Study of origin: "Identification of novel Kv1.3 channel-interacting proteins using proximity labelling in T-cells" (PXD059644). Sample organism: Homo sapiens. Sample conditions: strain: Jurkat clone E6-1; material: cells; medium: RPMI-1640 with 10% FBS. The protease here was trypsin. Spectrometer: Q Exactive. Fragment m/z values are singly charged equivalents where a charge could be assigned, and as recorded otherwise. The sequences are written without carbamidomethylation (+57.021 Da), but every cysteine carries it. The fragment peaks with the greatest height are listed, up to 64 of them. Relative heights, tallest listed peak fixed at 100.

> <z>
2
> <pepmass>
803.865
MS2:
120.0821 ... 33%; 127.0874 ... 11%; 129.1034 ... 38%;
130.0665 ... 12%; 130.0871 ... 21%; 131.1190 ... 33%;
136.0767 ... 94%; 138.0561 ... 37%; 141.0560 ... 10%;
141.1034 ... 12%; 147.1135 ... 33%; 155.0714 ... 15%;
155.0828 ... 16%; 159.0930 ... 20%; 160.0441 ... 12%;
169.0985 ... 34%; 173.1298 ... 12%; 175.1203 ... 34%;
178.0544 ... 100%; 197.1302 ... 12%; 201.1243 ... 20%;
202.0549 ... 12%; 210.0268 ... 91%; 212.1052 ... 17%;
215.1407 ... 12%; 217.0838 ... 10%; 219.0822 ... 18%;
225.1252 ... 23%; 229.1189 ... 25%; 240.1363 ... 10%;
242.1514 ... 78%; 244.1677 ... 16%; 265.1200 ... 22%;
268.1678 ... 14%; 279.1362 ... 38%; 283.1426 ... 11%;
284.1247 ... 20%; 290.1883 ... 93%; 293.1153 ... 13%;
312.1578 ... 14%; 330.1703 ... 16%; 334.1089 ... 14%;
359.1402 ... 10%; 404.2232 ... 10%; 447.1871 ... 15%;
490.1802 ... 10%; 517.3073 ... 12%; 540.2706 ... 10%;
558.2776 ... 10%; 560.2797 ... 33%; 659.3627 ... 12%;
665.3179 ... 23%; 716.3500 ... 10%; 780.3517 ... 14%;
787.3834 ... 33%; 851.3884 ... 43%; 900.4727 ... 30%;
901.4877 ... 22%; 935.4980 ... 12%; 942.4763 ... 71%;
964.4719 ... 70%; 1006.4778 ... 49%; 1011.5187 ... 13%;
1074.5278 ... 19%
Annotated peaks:
| m/z | ion |
|---|---|
| 147.11 | y1 |
| 404.22 | y4 |
| 517.31 | y5 |
| 1006.48 | y9 |
| 219.08 | b2 |
| 334.11 | b3 |
| 129.10 | y1-H2O |
| 130.09 | y1-NH3 |
| 201.12 | y2-NH3 |
| 942.48 | y9-CH4SO |
| 155.08 | b2-CH4SO |
Possible identities:
1. AM(ox)DPAVPNMM(ox)IDAAK, probability 45%
2. AM(ox)DPAVPNM(ox)MIDAAK, probability 45%
Localization is not certain.
Precursor neutral mass: 1605.715 Da